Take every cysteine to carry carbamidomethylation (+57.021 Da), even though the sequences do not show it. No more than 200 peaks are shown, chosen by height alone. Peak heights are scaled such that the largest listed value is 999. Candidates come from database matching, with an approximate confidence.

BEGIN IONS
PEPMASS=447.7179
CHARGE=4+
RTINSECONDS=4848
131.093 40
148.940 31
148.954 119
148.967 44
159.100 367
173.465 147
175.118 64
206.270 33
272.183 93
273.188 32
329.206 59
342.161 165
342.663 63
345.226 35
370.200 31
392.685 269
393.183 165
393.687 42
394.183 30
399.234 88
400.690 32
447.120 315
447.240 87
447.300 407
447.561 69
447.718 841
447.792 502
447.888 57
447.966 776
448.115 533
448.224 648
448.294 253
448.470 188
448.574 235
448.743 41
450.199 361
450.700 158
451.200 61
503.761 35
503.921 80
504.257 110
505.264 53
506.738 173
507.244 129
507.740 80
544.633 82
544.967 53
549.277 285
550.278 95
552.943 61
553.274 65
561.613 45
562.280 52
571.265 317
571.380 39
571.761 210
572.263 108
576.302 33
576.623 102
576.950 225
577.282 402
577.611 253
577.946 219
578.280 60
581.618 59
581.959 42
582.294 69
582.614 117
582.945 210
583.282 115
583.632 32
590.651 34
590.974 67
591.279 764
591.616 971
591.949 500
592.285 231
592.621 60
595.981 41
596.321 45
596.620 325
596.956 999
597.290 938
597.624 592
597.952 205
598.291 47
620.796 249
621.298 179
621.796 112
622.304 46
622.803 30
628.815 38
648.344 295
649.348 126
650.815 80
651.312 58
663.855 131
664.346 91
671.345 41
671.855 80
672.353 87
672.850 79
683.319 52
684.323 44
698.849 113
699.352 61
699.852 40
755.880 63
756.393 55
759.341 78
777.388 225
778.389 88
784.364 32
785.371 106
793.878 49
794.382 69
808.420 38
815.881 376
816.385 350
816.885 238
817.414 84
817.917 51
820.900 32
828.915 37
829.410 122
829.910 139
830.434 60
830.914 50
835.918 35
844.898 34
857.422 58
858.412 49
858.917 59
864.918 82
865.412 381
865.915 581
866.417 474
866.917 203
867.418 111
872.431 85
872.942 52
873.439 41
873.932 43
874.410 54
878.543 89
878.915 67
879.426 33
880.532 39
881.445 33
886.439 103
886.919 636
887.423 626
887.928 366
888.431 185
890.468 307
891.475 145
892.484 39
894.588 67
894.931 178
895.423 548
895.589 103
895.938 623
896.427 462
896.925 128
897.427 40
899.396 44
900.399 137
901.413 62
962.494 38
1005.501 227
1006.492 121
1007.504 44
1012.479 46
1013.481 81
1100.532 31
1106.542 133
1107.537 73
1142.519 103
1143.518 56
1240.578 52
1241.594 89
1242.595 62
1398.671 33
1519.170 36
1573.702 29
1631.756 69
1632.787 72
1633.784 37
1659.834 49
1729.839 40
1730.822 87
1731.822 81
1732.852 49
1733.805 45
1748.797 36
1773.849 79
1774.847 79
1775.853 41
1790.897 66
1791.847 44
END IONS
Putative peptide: DYPRVELDTHGCGLR, 0.99
Mods: only the fixed ones
Share of listed intensity explained: 29%
Backbone bonds with an ion: 12 of 14
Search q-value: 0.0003
Taxon: Mus musculus
Precursor neutral mass: 1786.842 Da
Stretches of unproven order: Y2-P3, H10-G11
Fragment matches: 175.12: y1 | 345.23: y3 | 159.10: z1 | 272.18: z2 | 329.21: z3 | 683.32: z6 | 342.16: z6^2 | 784.36: z7 | 392.69: z7^2 | 899.40: z8 | 450.20: z8^2 | 1012.48: z9 | 506.74: z9^2 | 571.27: z10^2 | 1240.58: z11 | 620.80: z11^2 | 698.85: z12^2 | 828.92: z14^2 | 552.94: z14^3 | 549.28: c4 | 648.34: c5 | 777.39: c6 | 1005.50: c8 | 1106.54: c9 | 650.82: c11^2 | 759.34: c13^2 | 815.88: c14^2 | 684.32: z6+H | 785.37: z7+H | 900.40: z8+H | 1013.48: z9+H | 1142.52: z10+H | 1241.59: z11+H | 1242.60: c10-H | 447.72: prec^4 | 596.62: prec^3 | 273.19: z2+i | 342.66: z6^2+i | 393.18: z7^2+i | 393.69: z7^2+2i | 447.97: prec^4+i | 450.70: z8^2+i | 451.20: z8^2+2i | 507.24: z9^2+i | 550.28: c4+i | 553.27: z14^3+i | 621.30: z11^2+i | 621.80: z11^2+2i | 622.30: z11^2+3i | 649.35: c5+i | 651.31: c11^2+i | 699.35: z12^2+i | 699.85: z12^2+2i | 778.39: c6+i | 816.39: c14^2+i | 816.89: c14^2+2i | 1107.54: c9+i | 1143.52: z10+H+i

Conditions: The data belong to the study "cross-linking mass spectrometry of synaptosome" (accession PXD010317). The sample originates from Mus musculus. Synaptosomes/microsomes isolated by sucrose-gradient centrifugation, cross-linked with 1 mM DSSO, reduced, alkylated, Lys-C/trypsin digested, SCX fractionated; C18 reversed-phase LC on Orbitrap with CID-MS2-MS3-ETD-MS2 acquisition. Experimental condition: run type: fraction series; strain: C57BL/6; material: hippocampus; extract: synaptosome fraction; treatment: DSSO cross-linking; fraction: SCX fraction 17. The protein sample was treated with trypsin for digestion. Instrument: LTQ Orbitrap Elite, ETD.